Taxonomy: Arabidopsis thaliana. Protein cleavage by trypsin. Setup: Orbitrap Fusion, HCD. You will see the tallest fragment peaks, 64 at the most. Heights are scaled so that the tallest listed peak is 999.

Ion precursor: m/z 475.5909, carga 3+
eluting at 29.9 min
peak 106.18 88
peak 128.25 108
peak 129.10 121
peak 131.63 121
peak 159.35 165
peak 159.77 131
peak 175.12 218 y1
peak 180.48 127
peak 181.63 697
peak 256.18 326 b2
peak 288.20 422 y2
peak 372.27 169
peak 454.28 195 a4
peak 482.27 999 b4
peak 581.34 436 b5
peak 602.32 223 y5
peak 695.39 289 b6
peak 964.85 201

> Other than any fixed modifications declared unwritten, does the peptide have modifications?
No, none to report.

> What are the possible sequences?
#1 RVPEVNQQGEIR	99%

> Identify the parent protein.
Coronatine-insensitive protein 1 (COI1, O04197), residues 549 to 560.

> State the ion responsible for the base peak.
Peak at m/z 482.27, assigned b4: the first 4 residues (RVPE), charge 1+.

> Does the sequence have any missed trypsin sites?
missed=1; after R1.